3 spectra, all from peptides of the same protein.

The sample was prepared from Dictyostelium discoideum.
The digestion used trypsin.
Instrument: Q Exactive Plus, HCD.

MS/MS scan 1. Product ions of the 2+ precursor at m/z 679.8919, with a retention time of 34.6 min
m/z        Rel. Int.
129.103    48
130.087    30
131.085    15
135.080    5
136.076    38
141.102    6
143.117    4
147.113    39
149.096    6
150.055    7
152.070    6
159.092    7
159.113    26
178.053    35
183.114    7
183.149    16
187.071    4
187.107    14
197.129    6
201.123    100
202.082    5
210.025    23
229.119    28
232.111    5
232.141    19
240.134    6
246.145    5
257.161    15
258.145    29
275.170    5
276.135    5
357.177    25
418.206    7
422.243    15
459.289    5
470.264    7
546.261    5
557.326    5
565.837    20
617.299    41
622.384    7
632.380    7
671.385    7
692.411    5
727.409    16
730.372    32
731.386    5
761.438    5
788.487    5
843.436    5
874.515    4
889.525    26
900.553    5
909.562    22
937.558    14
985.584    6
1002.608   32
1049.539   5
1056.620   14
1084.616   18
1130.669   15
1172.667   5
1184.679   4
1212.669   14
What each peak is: 201.123 = a2+; 129.103 = y1-H2O+; 147.113 = y1+; 1002.608 = y8+; 130.087 = y1-NH3+; 258.145 = y2-NH3+; 229.119 = b2+; 889.525 = y7+; 357.177 = b3+; 565.837 = y9++; 1084.616 = b9+; 727.409 = b6+; 257.161 = y2-H2O+; 422.243 = y3+; 1130.669 = y9+; 1056.620 = a9+; 937.558 = b8+; 1212.669 = b10+; 632.380 = y5+; 622.384 = y10++; 671.385 = prec-NH3++; 470.264 = b4+; 985.584 = y8-NH3+; 275.170 = y2+; 276.135 = internal FQ; 557.326 = y9-NH3++; 788.487 = y6+; 1184.679 = a10+
First choice: DLQLTRPIFQK (confidence 99%)

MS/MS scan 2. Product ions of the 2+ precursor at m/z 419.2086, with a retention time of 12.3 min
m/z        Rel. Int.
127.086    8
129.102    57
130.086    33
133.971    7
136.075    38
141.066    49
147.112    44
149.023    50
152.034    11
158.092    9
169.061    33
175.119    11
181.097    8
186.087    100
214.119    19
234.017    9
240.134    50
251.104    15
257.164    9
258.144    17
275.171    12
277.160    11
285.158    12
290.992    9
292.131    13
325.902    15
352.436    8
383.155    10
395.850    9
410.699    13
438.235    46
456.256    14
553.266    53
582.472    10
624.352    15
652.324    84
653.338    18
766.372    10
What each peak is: 186.087 = b2+; 652.324 = y5+; 129.102 = y1-H2O+; 553.266 = y4+; 438.235 = y3+; 147.112 = y1+; 136.075 = imm Y; 169.061 = b2-NH3+; 130.086 = y1-NH3+; 214.119 = internal NV; 258.144 = y2-NH3+; 410.699 = prec-NH3++; 292.131 = internal YQ; 285.158 = b3+; 275.171 = y2+; 383.155 = b4-NH3+; 766.372 = y6+; 158.092 = a2+; 257.164 = a3+
First choice: ANVDYQK (confidence 99%)

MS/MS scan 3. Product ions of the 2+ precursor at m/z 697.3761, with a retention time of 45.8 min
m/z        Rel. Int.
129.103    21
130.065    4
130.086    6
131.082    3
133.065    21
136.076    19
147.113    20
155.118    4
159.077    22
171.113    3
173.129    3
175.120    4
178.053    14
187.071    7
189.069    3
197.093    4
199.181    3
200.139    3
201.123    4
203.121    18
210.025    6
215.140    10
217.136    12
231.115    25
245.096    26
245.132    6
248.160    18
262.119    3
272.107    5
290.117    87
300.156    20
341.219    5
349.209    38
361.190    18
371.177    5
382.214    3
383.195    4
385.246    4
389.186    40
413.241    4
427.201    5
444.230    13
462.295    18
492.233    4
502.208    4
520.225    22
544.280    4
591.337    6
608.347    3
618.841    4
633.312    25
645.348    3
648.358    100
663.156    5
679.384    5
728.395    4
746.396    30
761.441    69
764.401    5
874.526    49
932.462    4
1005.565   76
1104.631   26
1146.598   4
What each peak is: 648.358 = y6+; 290.117 = b3+; 1005.565 = y9+; 761.441 = y7+; 874.526 = y8+; 389.186 = b4+; 349.209 = y3+; 746.396 = b7+; 1104.631 = y10+; 231.115 = internal MV; 633.312 = b6+; 159.077 = b2+; 520.225 = b5+; 129.103 = y1-H2O+; 147.113 = y1+; 300.156 = internal LGE; 462.295 = y4+; 361.190 = a4+; 203.121 = internal MV-CO; 248.160 = y2+; 217.136 = internal MI-CO; 215.140 = internal IT; 187.071 = internal GE; 245.132 = internal MI; 591.337 = y5+; 130.086 = y1-NH3+; 272.107 = b3-H2O+; 371.177 = b4-H2O+; 413.241 = internal ILGE; 932.462 = b9+; 1146.598 = b11+; 492.233 = a5+; 189.069 = internal GM; 262.119 = a3+; 171.113 = internal LG; 131.082 = a2+
First choice: TGMVMILGEITTK (confidence 99%)

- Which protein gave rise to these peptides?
  S-adenosylmethionine synthase (metK, Q54F07).

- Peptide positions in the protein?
  TGMVMILGEITTK (48-60), ANVDYQK (61-67), DLQLTRPIFQK (350-360).

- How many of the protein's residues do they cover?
  31 of 384 amino acid residues (8%).